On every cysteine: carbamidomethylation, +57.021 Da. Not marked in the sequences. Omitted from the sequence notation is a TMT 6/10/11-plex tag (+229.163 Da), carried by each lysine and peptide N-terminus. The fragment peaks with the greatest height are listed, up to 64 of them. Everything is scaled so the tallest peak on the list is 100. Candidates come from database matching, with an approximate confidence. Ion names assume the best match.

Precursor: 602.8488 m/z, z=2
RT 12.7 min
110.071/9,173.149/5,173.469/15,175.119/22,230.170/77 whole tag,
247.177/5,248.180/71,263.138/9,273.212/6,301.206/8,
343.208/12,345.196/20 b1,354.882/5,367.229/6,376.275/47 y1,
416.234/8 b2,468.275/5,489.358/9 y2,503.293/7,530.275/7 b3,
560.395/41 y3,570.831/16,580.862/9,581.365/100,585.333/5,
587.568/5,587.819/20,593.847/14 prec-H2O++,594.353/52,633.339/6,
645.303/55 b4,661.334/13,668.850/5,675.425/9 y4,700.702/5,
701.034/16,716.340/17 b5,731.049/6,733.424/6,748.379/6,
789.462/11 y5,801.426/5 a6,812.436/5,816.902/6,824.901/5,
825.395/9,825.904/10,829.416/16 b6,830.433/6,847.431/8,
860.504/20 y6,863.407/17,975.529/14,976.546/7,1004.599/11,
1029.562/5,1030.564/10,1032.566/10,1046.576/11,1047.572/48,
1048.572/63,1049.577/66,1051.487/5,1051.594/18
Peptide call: N[Deamidated]ANDALK [near certain, 99%]
Modifications: deamidation on N1 | Elemental formula: C46[13C]8H91N11[15N]2O17 | Cleavages seen: 6 of 6 | Organism: Chaetomium thermophilum | Observed mass: 1203.683 Da

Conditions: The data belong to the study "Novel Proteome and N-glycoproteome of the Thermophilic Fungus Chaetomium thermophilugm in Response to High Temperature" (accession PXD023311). Biological source: Thermochaetoides thermophila. Experimental condition: strain: CGMCC 3.17990; material: mycelium; medium: CCM medium; time: 3 days growth; temperature: 30, 50 and 55 °C mixed in one TMT set; fraction: 7. The digestion used trypsin. Mass spectrometer: Q Exactive Plus. Fragmentation method: HCD.